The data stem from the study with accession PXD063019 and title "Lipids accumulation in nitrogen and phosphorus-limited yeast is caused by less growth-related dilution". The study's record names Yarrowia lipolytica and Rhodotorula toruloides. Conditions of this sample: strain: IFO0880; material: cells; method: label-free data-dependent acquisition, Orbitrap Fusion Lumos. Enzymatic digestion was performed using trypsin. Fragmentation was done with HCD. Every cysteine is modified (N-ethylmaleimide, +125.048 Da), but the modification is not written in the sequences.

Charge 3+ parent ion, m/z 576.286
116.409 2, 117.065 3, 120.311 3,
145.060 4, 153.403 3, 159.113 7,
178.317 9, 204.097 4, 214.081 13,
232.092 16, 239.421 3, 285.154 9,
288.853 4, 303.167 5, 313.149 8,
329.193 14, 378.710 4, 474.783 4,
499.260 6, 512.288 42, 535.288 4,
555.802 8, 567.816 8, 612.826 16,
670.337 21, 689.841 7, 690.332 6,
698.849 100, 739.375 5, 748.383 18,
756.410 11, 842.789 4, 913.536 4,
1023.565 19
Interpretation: SGSVGDNSPGINANKPGR 0.99
Chemical formula: C69H115N25O27 | Backbone bonds with an ion: 9 of 17 | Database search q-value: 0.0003 | Protein's organism: Rhodotorula toruloides | Observed mass: 1725.836 Da | Stretches of unproven order: S1-G2, P9-I11, N12-K15, P16-R18
Interpreted peaks: y14^2+ 698.849, y10^2+ 512.288, y13^2+ 670.337, y10 1023.565, y15^2+ 748.383, b3 232.092, y12^2+ 612.826, y3 329.193, b3-H2O 214.081, y7 756.410, internal-GIN 285.154, y11^2+ 555.802, b4-H2O 313.149, y14-H2O^2+ 689.841, y14-NH3^2+ 690.332, y15^3+ 499.260, a3 204.097, b2 145.060, y7^2+ 378.710, a2 117.065